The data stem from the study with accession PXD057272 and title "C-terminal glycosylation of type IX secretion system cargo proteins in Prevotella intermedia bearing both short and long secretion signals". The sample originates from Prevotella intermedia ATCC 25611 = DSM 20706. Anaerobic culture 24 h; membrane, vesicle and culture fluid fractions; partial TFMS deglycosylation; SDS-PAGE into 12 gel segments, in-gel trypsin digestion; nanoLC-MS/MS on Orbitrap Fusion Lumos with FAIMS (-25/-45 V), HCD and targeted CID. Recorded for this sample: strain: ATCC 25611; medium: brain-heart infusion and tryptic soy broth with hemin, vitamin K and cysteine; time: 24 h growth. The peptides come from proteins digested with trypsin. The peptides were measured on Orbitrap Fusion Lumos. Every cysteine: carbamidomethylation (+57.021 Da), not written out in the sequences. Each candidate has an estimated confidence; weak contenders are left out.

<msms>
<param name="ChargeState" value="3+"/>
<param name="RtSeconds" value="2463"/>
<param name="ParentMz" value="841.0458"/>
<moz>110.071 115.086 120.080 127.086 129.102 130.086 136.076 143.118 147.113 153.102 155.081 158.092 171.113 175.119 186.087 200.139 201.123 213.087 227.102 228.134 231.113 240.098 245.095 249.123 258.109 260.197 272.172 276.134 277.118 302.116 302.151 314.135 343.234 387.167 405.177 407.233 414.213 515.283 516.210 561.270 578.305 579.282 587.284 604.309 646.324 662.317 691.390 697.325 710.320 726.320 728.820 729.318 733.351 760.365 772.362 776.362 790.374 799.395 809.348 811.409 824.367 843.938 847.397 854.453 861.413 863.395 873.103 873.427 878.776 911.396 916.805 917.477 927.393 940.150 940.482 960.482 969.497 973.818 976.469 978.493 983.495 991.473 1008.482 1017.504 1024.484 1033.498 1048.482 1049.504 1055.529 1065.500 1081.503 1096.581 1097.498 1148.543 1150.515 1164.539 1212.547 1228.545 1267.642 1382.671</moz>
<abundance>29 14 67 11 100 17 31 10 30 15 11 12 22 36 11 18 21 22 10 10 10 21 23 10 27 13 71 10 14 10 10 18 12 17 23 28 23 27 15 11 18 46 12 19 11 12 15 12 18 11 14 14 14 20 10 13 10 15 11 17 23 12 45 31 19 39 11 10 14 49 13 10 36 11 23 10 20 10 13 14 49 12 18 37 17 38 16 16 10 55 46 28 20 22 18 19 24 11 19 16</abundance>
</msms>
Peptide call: AKEQFEQFGPM(ox)MGLSNMGDM(ox)IK (moderate); alternatively AKEQFEQFGPMM(ox)GLSNMGDM(ox)IK (very weak)
Neutral mass: 2520.116 Da
Peak assignments (first sequence): 120.080 [Imm-F] | 129.102 [y1-H2O] | 130.086 [y1-NH3] | 147.113 [y1] | 200.139 [b2] | 260.197 [y2] | 302.116 [internal GPM(ox)] | 302.151 [internal FGP] | 343.234 [y3-CH4SO] | 387.167 [internal EQF-H2O] | 405.177 [internal EQF] | 407.233 [y3] | 515.283 [y5-CH4SO] | 561.270 [y5-H2O] | 579.282 [y5] | 587.284 [b5-NH3] | 604.309 [b5] | 646.324 [y6-CH4SO] | 710.320 [y6] | 728.820 [y13^2+] | 729.318 [y13^2+ M+1] | 733.351 [b6] | 760.365 [y7-CH4SO] | 824.367 [y7] | 847.397 [y8-CH4SO] | 861.413 [b7] | 911.396 [y8] | 960.482 [y9-CH4SO] | 1008.482 [b8] | 1017.504 [y10-CH4SO] | 1024.484 [y9] | 1048.482 [b9-NH3] | 1065.500 [b9] | 1081.503 [y10] | 1148.543 [y11-CH4SO] | 1212.547 [y11]